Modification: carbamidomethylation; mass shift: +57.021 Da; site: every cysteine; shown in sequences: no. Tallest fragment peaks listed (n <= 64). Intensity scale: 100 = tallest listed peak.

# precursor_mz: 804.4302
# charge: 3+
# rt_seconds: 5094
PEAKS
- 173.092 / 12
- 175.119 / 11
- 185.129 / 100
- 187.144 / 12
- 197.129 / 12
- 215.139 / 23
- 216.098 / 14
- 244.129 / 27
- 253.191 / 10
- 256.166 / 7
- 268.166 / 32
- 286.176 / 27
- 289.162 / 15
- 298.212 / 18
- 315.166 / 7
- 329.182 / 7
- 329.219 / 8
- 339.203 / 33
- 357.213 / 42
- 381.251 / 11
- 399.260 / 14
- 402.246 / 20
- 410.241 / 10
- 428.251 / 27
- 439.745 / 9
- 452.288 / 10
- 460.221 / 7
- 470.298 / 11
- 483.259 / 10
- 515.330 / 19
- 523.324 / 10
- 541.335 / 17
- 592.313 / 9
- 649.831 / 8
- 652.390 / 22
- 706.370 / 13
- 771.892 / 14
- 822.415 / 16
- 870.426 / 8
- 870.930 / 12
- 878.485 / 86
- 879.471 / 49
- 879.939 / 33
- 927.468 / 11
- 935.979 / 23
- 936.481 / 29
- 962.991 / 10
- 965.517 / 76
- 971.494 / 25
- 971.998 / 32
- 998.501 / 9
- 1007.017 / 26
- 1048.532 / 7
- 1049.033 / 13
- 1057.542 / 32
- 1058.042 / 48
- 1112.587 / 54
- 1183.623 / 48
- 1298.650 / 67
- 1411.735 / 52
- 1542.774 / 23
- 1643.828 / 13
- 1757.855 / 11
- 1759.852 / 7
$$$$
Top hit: IAITAALNTMLDAFSPEHLLNR (firm)
Matched intensity: 88%
Cleavages seen: 19 of 21
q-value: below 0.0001
Protein: Type VI secretion system-associated FHA domain protein TagH (tagH, A0A6L9JNW6)
Neutral mass: 2410.269 Da
Order taken from the database: I1-A2, P16-E17
Peak identities: [(185.13, "b2"), (878.49, "y7"), (965.52, "y8"), (1298.65, "y11"), (1112.59, "y9"), (1411.74, "y12"), (1058.04, "y19(2+) M+1"), (1183.62, "y10"), (357.21, "int. AITA"), (268.17, "int. AIT-H2O"), (972.00, "y17(2+) M+1"), (1057.54, "y19(2+)"), (936.48, "y16(2+) M+1"), (286.18, "int. AIT"), (244.13, "int. TAA"), (1007.02, "y18(2+)"), (971.49, "y17(2+)"), (215.14, "int. IT"), (935.98, "y16(2+)"), (1542.77, "y13"), (652.39, "y5"), (402.25, "y3"), (515.33, "y4"), (298.21, "b3"), (541.34, "b6"), (822.42, "y14(2+)"), (289.16, "y2"), (399.26, "b4"), (216.10, "int. NT"), (771.89, "y13(2+)"), (706.37, "y12(2+)"), (1049.03, "y19-NH3(2+)"), (1643.83, "y14"), (173.09, "int. TA"), (870.93, "y15-NH3(2+)"), (187.14, "int. IT-CO"), (197.13, "int. IT-H2O"), (470.30, "b5"), (1757.86, "y15"), (927.47, "y16-NH3(2+)"), (175.12, "y1"), (381.25, "b4-H2O"), (452.29, "b5-H2O"), (962.99, "y17-NH3(2+)"), (523.32, "b6-H2O"), (483.26, "y8(2+)"), (592.31, "y10(2+)"), (998.50, "y18-NH3(2+)"), (439.75, "y7(2+)"), (870.43, "y15-H2O(2+)"), (649.83, "y11(2+)"), (329.18, "int. LNT"), (1048.53, "y19-H2O(2+)"), (460.22, "int. LNTM"), (256.17, "int. AAL")]

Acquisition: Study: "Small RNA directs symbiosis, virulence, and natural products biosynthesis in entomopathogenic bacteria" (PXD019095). The sample derives from Photorhabdus laumondii. Proteolysis: trypsin. Tandem mass spectra were obtained on Q Exactive.